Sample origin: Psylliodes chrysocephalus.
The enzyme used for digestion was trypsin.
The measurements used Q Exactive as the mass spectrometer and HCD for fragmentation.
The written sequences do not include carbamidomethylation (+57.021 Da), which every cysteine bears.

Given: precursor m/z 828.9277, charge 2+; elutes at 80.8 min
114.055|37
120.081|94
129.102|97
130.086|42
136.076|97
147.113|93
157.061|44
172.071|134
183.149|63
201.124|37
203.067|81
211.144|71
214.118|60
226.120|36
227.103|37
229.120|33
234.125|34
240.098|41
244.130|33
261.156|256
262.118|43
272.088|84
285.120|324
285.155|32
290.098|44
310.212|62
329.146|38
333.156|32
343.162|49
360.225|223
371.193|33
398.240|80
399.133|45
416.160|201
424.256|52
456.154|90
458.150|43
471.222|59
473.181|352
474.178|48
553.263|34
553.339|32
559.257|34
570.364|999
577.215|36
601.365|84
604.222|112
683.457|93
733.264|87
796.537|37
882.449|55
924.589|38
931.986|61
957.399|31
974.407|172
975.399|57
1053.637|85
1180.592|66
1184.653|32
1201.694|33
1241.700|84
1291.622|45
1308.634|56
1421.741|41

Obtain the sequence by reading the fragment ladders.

The precursor appears at m/z 828.9277 with charge 2+; its neutral mass is 1655.841 Da.

The y ions, taken from the C-terminus, build up from water plus a proton (19.018):
y1 147.113: +128.095 = K
y2 261.156: +114.043 = N
y3 360.225: +99.069 = V
y5 570.364: +210.139 = a gap that may be L/I + P (this step gives no order)
y7 796.537: +226.173 = a mass that would fit L/I + L/I
y8 924.589: +128.052 = Q
y9 1053.637: +129.048 = E
y11 1241.700: +188.063 = a gap that may be G + M, or S + T (this step gives no order)
Last y ion to MH+: 415.15 = a gap (residues unknown)

The b series goes from the N-terminus, and its starting value is a proton (1.007):
b1 114.055: +113.048 = A with the terminal +42.01
b3 285.120: +171.065 = a gap that may be G + N (this step gives no order)
b4 416.160: +131.040 = M
b5 473.181: +57.021 = G
b6 604.222: +131.041 = M
b7 733.264: +129.042 = E
b9 974.407: +241.143 = a gap that may be L/I + Q (this step gives no order)

Between the cleavages of b 974.407 and y 796.537, by the precursor mass: 113.09 = L/I
Between the cleavages of b 974.407 and y 570.364, by the precursor mass: 113.08 = L/I

What the steps support is (ac)-A[171.065 Da]MGMEQLL[210.139 Da]VNK; they leave the rest open. Each L may be isoleucine.

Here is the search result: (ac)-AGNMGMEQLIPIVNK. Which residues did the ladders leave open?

171.065: GN, 171.064 by calculation
210.139: PI, 210.137 by calculation
Whole peptide: calculated 1655.837 Da, measured 1655.841.

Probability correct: 99%
Fragment annotation: 114.055: b1 | 129.102: y1-H2O | 130.086: y1-NH3 | 147.113: y1 | 172.071: internal GN | 183.149: internal IP-CO | 211.144: internal IP | 214.118: internal VN | 244.130: y2-NH3 | 261.156: y2 | 285.120: b3 | 310.212: internal PIV | 360.225: y3 | 371.193: internal EQL | 399.133: b4-NH3 | 416.160: b4 | 424.256: internal PIVN | 456.154: b5-NH3 | 473.181: b5 | 553.339: y5-NH3 | 570.364: y5 | 604.222: b6 | 733.264: b7 | 796.537: y7 | 924.589: y8 | 974.407: b9 | 1053.637: y9 | 1241.700: y11